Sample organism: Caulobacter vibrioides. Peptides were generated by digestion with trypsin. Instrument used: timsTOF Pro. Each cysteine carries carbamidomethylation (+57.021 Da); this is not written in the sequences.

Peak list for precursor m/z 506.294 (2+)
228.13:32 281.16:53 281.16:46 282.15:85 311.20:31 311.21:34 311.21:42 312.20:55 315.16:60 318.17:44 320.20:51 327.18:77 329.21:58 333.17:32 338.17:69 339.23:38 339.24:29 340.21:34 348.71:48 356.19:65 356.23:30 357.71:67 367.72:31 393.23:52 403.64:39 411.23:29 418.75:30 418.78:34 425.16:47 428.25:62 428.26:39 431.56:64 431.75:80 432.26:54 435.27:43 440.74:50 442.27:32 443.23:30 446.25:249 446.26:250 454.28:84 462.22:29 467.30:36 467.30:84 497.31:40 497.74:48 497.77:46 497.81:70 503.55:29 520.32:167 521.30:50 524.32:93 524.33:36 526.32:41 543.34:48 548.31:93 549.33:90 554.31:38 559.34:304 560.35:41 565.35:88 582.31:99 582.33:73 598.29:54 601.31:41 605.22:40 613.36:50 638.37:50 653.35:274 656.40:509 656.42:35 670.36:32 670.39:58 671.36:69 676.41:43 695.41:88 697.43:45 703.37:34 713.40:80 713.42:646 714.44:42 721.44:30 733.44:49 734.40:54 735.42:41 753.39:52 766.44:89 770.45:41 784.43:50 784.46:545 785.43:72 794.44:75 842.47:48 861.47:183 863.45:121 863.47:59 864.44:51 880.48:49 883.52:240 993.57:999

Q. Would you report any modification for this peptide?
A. Nope.

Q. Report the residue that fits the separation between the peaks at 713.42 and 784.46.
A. Delta = 71.04; match: alanine (A) (residue mass 71.04).

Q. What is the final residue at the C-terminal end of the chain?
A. Leucine or isoleucine [L/I].

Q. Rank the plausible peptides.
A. QVAGPIKGEL (confidence 99%)

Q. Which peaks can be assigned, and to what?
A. {"713.42": "y7", "784.46": "y8", "656.40": "y6", "559.34": "y5", "446.26": "y4", "883.52": "y9", "548.31": "b6-H2O", "766.44": "y8-H2O", "695.41": "y7-H2O", "282.15": "b3-NH3", "431.75": "b9-H2O 2+", "356.19": "b4", "428.25": "y4-H2O", "315.16": "int. KGE", "863.47": "b9-NH3", "733.44": "b8-H2O", "880.48": "b9", "281.16": "b3-H2O", "318.17": "y3", "676.41": "b7-H2O", "228.13": "b2", "367.72": "b8-NH3 2+", "339.24": "int. PIK"}

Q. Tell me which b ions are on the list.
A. b2, b4 and b9.

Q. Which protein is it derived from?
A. ATP synthase subunit alpha (atpA, Q9A2V7), residues 386 to 395.

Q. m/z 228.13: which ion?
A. That's b2 at m/z 228.13, in other words the first 2 residues (QV), charge 1+.

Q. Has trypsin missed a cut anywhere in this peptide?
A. The enzyme failed to cut after K7, giving a count of 1.